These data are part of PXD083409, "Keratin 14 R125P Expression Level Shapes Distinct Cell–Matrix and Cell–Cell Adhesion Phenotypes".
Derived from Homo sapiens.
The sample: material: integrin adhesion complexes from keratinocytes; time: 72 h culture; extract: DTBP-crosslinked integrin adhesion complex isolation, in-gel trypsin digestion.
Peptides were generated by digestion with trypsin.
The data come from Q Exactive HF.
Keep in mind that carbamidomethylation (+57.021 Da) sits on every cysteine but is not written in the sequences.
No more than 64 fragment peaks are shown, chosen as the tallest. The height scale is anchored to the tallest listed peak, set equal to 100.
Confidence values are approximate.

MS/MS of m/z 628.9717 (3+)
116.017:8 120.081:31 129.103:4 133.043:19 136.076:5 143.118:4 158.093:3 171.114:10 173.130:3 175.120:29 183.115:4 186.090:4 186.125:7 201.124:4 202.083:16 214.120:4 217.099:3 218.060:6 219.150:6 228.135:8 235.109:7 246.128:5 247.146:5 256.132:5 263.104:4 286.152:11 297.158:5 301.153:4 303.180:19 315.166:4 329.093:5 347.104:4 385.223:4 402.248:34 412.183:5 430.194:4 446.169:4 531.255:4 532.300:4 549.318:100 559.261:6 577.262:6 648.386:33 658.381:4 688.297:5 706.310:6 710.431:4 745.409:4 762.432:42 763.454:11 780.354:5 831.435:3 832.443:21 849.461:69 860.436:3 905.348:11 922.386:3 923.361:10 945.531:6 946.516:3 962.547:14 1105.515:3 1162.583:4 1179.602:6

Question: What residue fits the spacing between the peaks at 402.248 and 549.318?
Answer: The gap amounts to 147.070; the matching residue is phenylalanine (F) at residue mass 147.068.

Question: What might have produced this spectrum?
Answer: {"LGGSN[Deamidated]FEGCISNVFVQR": "99%"}

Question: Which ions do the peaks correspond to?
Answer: Imm-F (120.081) | Imm-C(cam) (133.043) | a2 (143.118) | y1-17 (158.093) | b2 (171.114) | IS-28 internal (173.130) | y1 (175.120) | IS-18 internal (183.115) | NV-28 internal (186.125) | IS internal (201.124) | SN internal (202.083) | NV internal (214.120) | GC internal (218.060) | VF-28 internal (219.150) | b3 (228.135) | N[Deamidated]F-28 internal (235.109) | VF internal (247.146) | N[Deamidated]F internal (263.104) | y2-17 (286.152) | b4-18 (297.158) | SNV internal (301.153) | y2 (303.180) | b4 (315.166) | EGC-18 internal (329.093) | EGC internal (347.104) | y3-17 (385.223) | y3 (402.248) | b5-18 (412.183) | b5 (430.194) | y4 (549.318) | b6 (577.262) | y5 (648.386) | b7-18 (688.297) | b7 (706.310) | y6-17 (745.409) | y6 (762.432) | y7-17 (832.443) | y7 (849.461) | b9-18 (905.348) | b9 (923.361) | y8 (962.547) | y10-17 (1162.583) | y10 (1179.602)

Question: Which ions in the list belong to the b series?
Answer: b2, b3, b4, b5, b6, b7 and b9.